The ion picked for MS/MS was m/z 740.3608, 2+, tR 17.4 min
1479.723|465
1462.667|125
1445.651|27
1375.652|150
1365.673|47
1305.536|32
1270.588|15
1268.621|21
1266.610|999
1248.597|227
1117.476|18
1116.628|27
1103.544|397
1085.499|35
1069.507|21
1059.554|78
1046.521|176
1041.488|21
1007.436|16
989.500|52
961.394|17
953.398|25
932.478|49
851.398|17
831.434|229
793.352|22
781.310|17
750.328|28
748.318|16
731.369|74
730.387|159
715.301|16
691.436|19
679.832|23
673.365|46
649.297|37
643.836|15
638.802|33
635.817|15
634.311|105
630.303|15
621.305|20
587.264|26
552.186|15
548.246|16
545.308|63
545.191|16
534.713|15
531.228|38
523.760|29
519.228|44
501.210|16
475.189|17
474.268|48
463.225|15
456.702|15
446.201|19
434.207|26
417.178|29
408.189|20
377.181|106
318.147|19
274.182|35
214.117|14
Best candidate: NVYGGGTTGQAEAVR
Confidence: 0.99
PTMs: none; Calculated mass: 1478.7114 Da; Precursor error: -2.9 ppm; Bond coverage: 12 of 14; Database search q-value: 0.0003; Observed mass: 1478.707 Da; Specificity: one end was not made by the enzyme
Matched peaks:
- 274.182: y2
- 474.268: y4
- 545.308: y5
- 673.365: y6
- 730.387: y7
- 831.434: y8
- 932.478: y9
- 989.500: y10
- 1046.521: y11
- 523.760: y11^2+
- 1103.544: y12
- 1266.610: y13
- 1365.673: y14
- 214.117: b2
- 377.181: b3
- 434.207: b4
- 548.246: b6
- 649.297: b7
- 750.328: b8
- 1248.597: y13-H2O
- 417.178: b4-NH3
- 531.228: b6-NH3
- 1117.476: b12-H2O
- 731.369: precursor-H2O^2+
- 1479.723: precursor

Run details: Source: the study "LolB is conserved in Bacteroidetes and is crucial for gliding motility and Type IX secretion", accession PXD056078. organism=Flavobacterium johnsoniae. The proteins underwent trypsin digestion. Recorded on timsTOF Pro.